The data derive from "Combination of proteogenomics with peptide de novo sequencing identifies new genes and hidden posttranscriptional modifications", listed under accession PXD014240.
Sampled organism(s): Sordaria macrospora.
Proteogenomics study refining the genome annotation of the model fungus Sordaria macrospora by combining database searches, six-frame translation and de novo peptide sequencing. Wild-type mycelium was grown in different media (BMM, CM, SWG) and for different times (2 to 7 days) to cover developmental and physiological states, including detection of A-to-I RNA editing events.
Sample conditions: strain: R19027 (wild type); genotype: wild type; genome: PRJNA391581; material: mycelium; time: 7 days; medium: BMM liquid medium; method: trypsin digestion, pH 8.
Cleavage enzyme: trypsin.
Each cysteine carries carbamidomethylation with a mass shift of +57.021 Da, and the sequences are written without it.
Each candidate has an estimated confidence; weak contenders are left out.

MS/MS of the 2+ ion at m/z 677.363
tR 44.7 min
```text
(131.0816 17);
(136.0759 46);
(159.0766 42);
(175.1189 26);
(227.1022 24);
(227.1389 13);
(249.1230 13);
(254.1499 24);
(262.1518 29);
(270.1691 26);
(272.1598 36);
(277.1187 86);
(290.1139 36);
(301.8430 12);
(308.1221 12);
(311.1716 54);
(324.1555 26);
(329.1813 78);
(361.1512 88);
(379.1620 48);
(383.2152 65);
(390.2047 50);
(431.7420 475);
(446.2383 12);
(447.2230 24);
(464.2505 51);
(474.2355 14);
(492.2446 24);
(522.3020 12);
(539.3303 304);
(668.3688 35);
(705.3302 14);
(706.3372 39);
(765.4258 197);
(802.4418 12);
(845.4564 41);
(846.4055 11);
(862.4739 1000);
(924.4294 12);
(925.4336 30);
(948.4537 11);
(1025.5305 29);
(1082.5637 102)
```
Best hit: SAIGYPPEPPAVR
Probability: 0.99
Alternative assignments: n/a
Formula: C62H96N16O18
Explained intensity: 83%
Cleavages seen: 8 of 12
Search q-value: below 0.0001
Source protein: Probable alpha/beta-glucosidase agdC (SMACR_08332, A0A8S8ZNX0)
Protein positions: 456-468
Species: Sordaria macrospora
Precursor neutral mass: 1352.711 Da
Fragment ions:
- y1, 175.1189
- y5, 539.3303
- y6, 668.3688
- y7, 765.4258
- y7²⁺, 383.2152
- y8, 862.4739
- y8²⁺, 431.7420
- y9, 1025.5305
- y10, 1082.5637
- b2, 159.0766
- b3, 272.1598
- b4, 329.1813
- b5, 492.2446
- y5-NH3, 522.3020
- y8-NH3, 845.4564
- b3-H2O, 254.1499
- b4-H2O, 311.1716
- b5-H2O, 474.2355
- a2, 131.0816
- a5, 464.2505
- int. PE, 227.1022
- int. PPE, 324.1555
- Y immonium, 136.0759